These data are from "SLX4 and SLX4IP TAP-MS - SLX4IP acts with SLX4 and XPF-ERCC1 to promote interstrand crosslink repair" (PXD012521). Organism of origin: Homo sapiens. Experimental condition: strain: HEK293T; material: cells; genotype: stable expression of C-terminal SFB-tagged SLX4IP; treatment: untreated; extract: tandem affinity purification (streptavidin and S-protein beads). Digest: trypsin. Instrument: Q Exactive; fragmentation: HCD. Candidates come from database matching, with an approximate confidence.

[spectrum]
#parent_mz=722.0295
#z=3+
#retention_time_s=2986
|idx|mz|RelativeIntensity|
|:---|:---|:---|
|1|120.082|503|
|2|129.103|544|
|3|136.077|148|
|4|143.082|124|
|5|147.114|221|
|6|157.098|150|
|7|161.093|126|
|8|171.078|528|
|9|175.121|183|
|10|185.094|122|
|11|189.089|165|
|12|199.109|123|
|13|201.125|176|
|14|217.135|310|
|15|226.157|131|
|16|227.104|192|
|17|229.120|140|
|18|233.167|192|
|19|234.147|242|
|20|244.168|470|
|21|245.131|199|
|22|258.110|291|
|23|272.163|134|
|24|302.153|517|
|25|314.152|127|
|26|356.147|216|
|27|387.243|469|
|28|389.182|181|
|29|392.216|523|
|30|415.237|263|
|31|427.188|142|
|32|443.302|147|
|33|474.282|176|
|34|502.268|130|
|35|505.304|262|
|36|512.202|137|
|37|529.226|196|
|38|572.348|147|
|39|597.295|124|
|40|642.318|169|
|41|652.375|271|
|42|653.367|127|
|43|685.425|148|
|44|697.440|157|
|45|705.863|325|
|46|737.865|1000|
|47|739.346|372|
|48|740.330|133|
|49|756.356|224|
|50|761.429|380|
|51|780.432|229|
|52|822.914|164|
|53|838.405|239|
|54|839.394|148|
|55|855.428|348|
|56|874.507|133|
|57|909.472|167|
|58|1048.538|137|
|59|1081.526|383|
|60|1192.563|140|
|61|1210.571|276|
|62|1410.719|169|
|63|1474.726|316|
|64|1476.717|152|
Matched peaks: 147.114 (y1); 244.168 (y2); 443.302 (y4); 572.348 (y5); 685.425 (y6); 1048.538 (y9); 1474.726 (y13); 737.865 (y13^2); 822.914 (y15^2); 189.089 (b2); 129.103 (y1-H2O); 226.157 (y2-H2O); 1410.719 (y13-CH4SO); 705.863 (y13-CH4SO^2); 171.078 (b2-H2O); 258.110 (b3-H2O); 161.093 (a2); 302.153 (int PFG); 356.147 (int PEE); 389.182 (int SPFG); 415.237 (int PFGI); 427.188 (int PEEA); 120.082 (immonium F)
Top candidate: STSPFGIPEEASEM[+15.9949]LEAKPK
Assignment confidence: 0.90
Other candidates: none
Modified residues: oxidation on M14
Chemical formula: C94H150N22O34S
Theoretical neutral mass: 2163.0406 Da
Share of listed intensity explained: 44%
Cleavages seen: 9 of 19
Protein's organism: Homo sapiens
Measured neutral mass: 2163.067 Da
Order taken from the database: S1-T2, S3-F5, G6-I7, P8-A11, S12-M14, A17-K18
Looks chimeric with: LGEDNINVVEGNEQFISASK, 3+, precursor 721.70. Ions: 234.147 (y2); 392.216 (y4); 505.304 (y5); 529.226 (b5); 642.318 (b6); 652.375 (y6); 756.356 (b7); 780.432 (y7); 855.428 (b8); 909.472 (y8)